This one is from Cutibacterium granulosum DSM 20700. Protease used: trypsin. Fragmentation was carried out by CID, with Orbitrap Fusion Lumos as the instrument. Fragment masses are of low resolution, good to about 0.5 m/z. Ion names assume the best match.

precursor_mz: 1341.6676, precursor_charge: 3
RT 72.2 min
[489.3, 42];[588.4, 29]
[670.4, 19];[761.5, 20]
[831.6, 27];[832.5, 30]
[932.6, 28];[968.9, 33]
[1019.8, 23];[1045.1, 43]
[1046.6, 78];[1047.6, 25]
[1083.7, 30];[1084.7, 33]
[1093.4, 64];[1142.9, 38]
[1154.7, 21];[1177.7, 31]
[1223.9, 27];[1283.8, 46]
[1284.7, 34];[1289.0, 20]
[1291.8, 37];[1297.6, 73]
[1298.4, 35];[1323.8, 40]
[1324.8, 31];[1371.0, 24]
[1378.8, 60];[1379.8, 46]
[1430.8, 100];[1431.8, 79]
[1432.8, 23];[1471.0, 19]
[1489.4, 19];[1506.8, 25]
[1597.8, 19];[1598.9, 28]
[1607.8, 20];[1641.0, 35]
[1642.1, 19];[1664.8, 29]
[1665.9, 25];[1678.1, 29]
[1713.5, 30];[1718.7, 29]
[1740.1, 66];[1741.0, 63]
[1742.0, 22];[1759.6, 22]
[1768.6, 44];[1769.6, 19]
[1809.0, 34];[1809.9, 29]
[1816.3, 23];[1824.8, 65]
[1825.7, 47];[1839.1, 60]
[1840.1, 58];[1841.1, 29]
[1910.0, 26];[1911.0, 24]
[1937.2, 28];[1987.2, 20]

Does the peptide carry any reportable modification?
The answer is no.

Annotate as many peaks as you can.
y4 at 489.3, y5 at 588.4, b7 at 670.4, y7 at 831.6, y8 at 932.6, y19++ at 1019.8, y9 at 1046.6, y9 iso1 at 1047.6, b11 at 1083.7, y20++ at 1093.4, y21++ at 1142.9, b12 at 1154.7, y10 at 1177.7, b13 at 1283.8, b13 iso1 at 1284.7, y11 at 1291.8, y25++ at 1371.0, y12 at 1378.8, y12 iso1 at 1379.8, b14 at 1430.8, b14 iso1 at 1431.8, y27++ at 1471.0, b29++ at 1489.4, y13 at 1506.8, y14 at 1607.8, b16 at 1641.0, b16 iso1 at 1642.1, y15 at 1664.8, y15 iso1 at 1665.9, b33++ at 1718.7, b17 at 1740.1, b17 iso1 at 1741.0, y17 at 1809.0, y17 iso1 at 1809.9, b35++ at 1824.8, b18 at 1839.1, b18 iso1 at 1840.1, y18 at 1910.0, y18 iso1 at 1911.0

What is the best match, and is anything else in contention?
AADEVIAGKLDAEFPLVVFQTGSGTQSNMNTNEVISNR, confident, 99%

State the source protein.
Fumarate hydratase class II (fumC, U1FE75), residues 78 to 115.

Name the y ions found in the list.
y4, y5, y7, y8, y9, y10, y11, y12, y13, y14, y15, y17, y18, y19, y20, y21, y25 and y27.

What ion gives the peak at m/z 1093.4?
Ion y20++ is the peak at m/z 1093.4: the last 20 residues (FQTGSGTQSNMNTNEVISNR), charge 2+.